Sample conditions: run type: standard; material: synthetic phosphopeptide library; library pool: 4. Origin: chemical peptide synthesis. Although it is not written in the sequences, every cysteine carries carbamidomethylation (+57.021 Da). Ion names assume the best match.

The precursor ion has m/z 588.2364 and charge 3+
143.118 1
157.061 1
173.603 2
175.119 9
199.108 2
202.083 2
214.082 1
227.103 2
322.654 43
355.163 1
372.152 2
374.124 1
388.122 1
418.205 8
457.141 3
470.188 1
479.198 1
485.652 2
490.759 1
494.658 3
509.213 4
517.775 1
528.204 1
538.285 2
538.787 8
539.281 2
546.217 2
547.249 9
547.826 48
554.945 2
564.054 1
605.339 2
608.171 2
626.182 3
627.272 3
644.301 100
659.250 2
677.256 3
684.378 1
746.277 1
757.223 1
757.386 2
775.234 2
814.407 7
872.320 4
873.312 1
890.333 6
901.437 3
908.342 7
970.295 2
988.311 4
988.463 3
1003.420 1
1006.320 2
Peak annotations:
175.119 y1
418.205 y3
547.249 y4
644.301 y5
322.654 y5^2+
757.386 y6
814.407 y7
901.437 y8
988.463 y9
202.083 b2
775.234 b7
1006.320 b10
627.272 y5-NH3
372.152 b4-H3PO4
546.217 b6-H3PO4
626.182 b6-H2O
677.256 b7-H3PO4
757.223 b7-H2O
908.342 b10-H3PO4
988.311 b10-H2O
199.108 int PE-CO
227.103 int PE
355.163 int PEQ
470.188 int PEQD
Match: SNST(ph)SSMSSGLPEQDR (prob. 40%) or SNS(ph)TSSMSSGLPEQDR (prob. 30%) or SNSTS(ph)SMSSGLPEQDR (prob. 10%) or S(ph)NSTSSMSSGLPEQDR (prob. 10%)
These differ only in where the modification sits.